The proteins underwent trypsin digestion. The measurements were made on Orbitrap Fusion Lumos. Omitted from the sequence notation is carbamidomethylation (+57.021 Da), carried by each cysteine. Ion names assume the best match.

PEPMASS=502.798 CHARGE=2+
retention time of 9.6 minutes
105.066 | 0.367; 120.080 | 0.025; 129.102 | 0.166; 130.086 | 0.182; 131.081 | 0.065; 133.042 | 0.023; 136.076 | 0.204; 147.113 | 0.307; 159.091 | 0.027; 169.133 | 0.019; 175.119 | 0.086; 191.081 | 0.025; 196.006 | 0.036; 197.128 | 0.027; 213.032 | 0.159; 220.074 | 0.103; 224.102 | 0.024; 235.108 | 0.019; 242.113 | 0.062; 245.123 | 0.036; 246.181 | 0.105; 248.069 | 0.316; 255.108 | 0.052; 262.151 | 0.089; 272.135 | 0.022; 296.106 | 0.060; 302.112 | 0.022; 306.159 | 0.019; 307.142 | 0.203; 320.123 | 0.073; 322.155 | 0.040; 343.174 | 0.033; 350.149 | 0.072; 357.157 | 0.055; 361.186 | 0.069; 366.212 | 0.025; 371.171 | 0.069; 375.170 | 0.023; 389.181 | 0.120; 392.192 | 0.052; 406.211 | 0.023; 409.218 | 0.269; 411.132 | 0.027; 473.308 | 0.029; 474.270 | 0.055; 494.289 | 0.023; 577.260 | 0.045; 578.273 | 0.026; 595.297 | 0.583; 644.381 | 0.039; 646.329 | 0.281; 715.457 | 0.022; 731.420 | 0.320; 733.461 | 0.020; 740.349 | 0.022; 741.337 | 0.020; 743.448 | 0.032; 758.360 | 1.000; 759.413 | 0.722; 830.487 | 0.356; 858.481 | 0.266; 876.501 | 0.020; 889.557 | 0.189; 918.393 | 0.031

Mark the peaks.
147.11: y1 +K | 246.18: y2 +V | 473.31: y5 +GGL | 733.46: y7 +FL | 889.56: y8 +R | 272.14: b2 +DR | 646.33: b6 | 759.41: b7 +L | 858.48: b8 +V | 129.10: y1-H2O | 130.09: y1-NH3 | 255.11: b2-NH3 | 731.42: a7 | 830.49: a8 | 494.29: parent-NH3++ | 120.08: immonium F

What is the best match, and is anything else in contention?
1) DRFLGGLVK - near certain, 99%
Likely interfering peptide: SCYWFSR (2+), giving 175.12: y1 | 248.07: b2 | 262.15: y2 | 409.22: y3 | 411.13: b3 | 595.30: y4 | 758.36: y5 | 918.39: y6